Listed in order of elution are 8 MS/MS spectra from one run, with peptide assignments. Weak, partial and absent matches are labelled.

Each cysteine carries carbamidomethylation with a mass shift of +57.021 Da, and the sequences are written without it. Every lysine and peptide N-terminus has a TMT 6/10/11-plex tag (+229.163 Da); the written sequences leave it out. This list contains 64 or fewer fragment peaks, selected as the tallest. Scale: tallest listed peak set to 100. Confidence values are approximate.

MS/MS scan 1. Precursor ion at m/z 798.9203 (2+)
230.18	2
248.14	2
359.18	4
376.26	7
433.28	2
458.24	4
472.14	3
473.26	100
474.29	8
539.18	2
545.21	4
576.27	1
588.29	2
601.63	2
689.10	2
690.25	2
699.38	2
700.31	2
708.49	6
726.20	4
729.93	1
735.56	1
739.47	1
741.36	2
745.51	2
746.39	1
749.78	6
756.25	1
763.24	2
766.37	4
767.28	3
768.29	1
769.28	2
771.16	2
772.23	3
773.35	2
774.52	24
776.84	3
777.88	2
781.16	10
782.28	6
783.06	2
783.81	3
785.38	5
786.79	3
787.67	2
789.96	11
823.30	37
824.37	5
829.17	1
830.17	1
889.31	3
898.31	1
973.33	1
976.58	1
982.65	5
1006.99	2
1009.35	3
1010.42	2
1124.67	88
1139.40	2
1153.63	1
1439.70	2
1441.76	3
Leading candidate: EVSYN[+0.9840]WDPK 0.99
Cleavages seen: 7 of 8; From protein: Insulin receptor substrate 4 (IRS4, O14654); Measured neutral mass: 1595.826 Da
Assigned peaks:
y2	473.26
b7	1124.67
b5	823.30
y4	774.52
p-H2O²⁺	789.96
y2 isotope	474.29
y1	376.26
b4	708.49
b5 isotope	824.37
b3	545.21
b2	458.24
y5	889.31
b6	1009.35
b4-H2O	690.25
y3	588.29
b6 isotope	1010.42

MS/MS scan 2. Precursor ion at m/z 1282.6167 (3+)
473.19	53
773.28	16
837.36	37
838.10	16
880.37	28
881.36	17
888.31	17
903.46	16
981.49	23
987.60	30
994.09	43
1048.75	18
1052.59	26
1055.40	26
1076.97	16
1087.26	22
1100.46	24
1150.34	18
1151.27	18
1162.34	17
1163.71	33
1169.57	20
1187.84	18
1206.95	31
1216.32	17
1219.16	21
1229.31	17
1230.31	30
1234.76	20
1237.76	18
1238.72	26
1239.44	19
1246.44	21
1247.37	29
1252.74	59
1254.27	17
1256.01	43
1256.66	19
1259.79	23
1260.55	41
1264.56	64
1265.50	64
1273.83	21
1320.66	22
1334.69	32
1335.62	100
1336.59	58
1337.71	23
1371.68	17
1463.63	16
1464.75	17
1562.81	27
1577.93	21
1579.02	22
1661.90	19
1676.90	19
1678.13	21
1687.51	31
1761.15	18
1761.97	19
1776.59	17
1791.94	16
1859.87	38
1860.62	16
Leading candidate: SEGFELYNNSTQN[+0.9840]GSPESPQLPWAEYSEPK as its M+1 isotope 0.60; else SEGFELYNN[+0.9840]STQNGSPESPQLPWAEYSEPK as its M+1 isotope 0.20; else SEGFELYN[+0.9840]NSTQNGSPESPQLPWAEYSEPK as its M+1 isotope 0.05
From protein: Afadin (AFDN, P55196); Measured neutral mass: 3844.828 Da (M+1 peak)
Assigned peaks, taking the likeliest candidate:
y9	1335.62
y9 isotope	1336.59
y2	473.19
y15²⁺	994.09
b21²⁺	1256.01
y12²⁺	837.36
b7	1055.40
y7	1052.59
y8	1238.72
y6	981.49
b8	1169.57
y19²⁺	1187.84

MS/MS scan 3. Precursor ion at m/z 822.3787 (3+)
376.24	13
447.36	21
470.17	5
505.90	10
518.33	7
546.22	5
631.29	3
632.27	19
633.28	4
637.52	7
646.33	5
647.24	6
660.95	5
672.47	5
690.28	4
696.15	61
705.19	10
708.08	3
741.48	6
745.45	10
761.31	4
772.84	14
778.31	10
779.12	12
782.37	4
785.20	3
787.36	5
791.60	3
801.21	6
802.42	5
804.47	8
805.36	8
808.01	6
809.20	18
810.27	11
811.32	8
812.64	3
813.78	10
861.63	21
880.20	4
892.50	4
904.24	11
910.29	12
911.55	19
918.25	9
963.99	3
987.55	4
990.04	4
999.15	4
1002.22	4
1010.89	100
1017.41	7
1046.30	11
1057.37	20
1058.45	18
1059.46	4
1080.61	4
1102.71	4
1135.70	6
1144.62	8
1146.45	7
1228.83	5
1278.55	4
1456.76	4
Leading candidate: CDYENVPTTVFTPLEYGAC 0.90
Cleavages seen: 5 of 18; From protein: Thioredoxin reductase 1, cytoplasmic (TXNRD1, Q16881); Measured neutral mass: 2464.114 Da
Assigned peaks:
b10-H2O²⁺	696.15
y9	1057.37
y7	809.20
y8	910.29
b4-H2O	779.12
y7 isotope	810.27
b6²⁺	505.90
b10²⁺	705.19
b11²⁺	778.31
y4	470.17
b9-H2O²⁺	646.33

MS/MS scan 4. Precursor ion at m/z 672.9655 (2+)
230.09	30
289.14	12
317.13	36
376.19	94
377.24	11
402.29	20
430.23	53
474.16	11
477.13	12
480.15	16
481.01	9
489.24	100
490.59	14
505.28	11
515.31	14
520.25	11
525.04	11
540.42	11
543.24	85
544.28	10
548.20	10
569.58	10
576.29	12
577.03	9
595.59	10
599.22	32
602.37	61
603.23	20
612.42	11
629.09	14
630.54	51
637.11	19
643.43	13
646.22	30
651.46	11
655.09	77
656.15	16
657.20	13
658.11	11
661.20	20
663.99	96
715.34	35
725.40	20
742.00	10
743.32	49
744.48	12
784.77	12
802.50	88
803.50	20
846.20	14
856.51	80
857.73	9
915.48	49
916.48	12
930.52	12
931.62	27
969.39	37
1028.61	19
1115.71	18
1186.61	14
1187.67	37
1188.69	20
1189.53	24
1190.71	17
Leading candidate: SIISLLLK 0.50; else SILSLLIK 0.50
Mass alone cannot separate the I and L versions.
Measured neutral mass: 1343.916 Da
Assigned peaks, taking the likeliest candidate:
y2	489.24
p-H2O²⁺	663.99
y1	376.19
y5	802.50
b3	543.24
b6	856.51
y3	602.37
b2	430.23
b5	743.32
y6	915.48
b1	317.13
y4	715.34
b5-H2O	725.40
y3 isotope	603.23
y5 isotope	803.50
a2	402.29
y7	1028.61
a3	515.31
y6 isotope	916.48
b5 isotope	744.48
a1	289.14
y1 isotope	377.24
b3 isotope	544.28

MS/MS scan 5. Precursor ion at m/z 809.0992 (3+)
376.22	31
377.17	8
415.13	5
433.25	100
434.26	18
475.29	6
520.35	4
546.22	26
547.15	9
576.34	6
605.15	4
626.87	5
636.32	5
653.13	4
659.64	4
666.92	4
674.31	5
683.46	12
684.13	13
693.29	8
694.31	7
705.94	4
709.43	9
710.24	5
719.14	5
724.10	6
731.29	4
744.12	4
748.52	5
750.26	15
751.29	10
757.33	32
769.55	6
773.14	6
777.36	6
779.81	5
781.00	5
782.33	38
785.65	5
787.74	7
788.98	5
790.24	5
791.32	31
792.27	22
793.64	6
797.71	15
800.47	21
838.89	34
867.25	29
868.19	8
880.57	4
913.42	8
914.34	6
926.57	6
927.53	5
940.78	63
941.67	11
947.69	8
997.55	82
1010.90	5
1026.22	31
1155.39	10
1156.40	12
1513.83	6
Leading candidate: YFNNCLNPLFYGFLGK 0.90
Cleavages seen: 8 of 15; From protein: Type-1 angiotensin II receptor (AGTR1, P30556); Measured neutral mass: 2424.276 Da
Assigned peaks:
y2	433.25
b13²⁺	940.78
b11²⁺	838.89
b10²⁺	757.33
y1	376.22
b12²⁺	867.25
y3	546.22
y2 isotope	434.26
y5	750.26
b9²⁺	683.46
b7	1155.39
y3 isotope	547.15
y6	913.42
y4	693.29
y1 isotope	377.17
y6 isotope	914.34
b9-H2O²⁺	674.31
y2-H2O	415.13

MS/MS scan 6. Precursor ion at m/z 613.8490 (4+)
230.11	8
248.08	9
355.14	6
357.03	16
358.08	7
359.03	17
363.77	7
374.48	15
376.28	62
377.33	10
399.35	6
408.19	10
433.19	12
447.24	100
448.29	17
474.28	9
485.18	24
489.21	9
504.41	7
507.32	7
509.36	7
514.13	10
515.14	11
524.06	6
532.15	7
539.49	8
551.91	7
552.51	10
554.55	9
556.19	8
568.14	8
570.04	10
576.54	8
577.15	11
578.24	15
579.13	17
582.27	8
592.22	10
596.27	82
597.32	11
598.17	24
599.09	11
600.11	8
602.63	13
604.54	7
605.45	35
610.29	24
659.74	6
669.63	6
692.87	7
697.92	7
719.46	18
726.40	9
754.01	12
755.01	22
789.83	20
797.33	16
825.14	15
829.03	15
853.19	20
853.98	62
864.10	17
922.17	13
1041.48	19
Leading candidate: IAALQAFADQLIAAGHYAK with a sodium ion in place of a proton (+21.982 Da); the site is not settled 0.90
From protein: Spectrin alpha chain, non-erythrocytic 1 (SPTAN1, Q13813); Measured neutral mass: 2451.367 Da
Assigned peaks:
y2	447.24
y1	376.28
b4	598.17
b3	485.18
y3	610.29
y12²⁺	755.01
b13²⁺	789.83
y8-H2O	1041.48
y11²⁺	719.46
y2 isotope	448.29
y14²⁺	864.10
b6	797.33
b14²⁺	825.14
b16²⁺	922.17
b12²⁺	754.01
b4 isotope	599.09
y1 isotope	377.33
y3-H2O	592.22
b5	726.40
y14³⁺ or b9²⁺	576.54

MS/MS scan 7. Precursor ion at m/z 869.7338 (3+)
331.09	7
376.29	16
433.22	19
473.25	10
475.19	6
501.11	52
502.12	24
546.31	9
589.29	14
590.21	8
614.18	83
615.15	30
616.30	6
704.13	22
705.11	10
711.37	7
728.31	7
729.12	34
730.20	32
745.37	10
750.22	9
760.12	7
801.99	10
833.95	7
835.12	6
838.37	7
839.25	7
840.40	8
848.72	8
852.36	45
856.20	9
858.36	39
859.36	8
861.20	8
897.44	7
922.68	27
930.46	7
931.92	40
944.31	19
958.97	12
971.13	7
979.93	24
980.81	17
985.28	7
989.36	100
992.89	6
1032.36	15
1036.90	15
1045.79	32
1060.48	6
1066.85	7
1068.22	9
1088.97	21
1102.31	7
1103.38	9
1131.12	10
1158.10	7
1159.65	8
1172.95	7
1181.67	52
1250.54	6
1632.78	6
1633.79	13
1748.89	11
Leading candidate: DADEEGEGDEETPTSAPGSSLAGR as its M+1 isotope 0.30; else DSLDDLFPNEEEEDPSNGLSR 0.05
Another sequence also explains some of the peaks.
Measured neutral mass: 2606.180 Da (M+1 peak)
Assigned peaks, taking the likeliest candidate:
b16²⁺	931.92
b8	1032.36

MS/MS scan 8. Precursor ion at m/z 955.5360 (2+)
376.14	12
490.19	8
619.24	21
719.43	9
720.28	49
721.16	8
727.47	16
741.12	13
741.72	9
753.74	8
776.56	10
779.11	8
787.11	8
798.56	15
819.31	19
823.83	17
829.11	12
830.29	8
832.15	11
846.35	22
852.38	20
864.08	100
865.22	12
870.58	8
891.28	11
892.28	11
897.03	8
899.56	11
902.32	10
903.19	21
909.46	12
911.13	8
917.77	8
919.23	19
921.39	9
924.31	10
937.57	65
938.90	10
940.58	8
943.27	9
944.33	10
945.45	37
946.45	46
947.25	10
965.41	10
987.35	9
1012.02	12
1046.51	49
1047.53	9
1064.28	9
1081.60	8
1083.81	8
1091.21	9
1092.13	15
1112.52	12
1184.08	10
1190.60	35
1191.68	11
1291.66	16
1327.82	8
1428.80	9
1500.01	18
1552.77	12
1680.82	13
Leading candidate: FLWGIVTPLATAFGTS 0.90
Cleavages seen: 6 of 15; From protein: Neutral amino acid transporter B(0) (SLC1A5, Q15758); Measured neutral mass: 1909.057 Da
Assigned peaks:
y9	864.08
b7	1046.51
p-H2O²⁺	946.45
b6	945.45
b5	846.35
y9 isotope	865.22
y10	965.41
y11	1064.28
b7 isotope	1047.53
b11	1428.80
b10	1327.82
b2	490.19

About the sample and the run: Origin (species): Homo sapiens. Experimental condition: material: cells (streptavidin-enriched proximity-labeled proteins); genotype: doxycycline-inducible AT1R-APEX overexpression; extract: biotin-streptavidin enrichment; method: TMT multiplexed labeling, Orbitrap. The digestion used trypsin. How were the ions fragmented? By CID. Fragment m/z values are accurate only to about 0.5.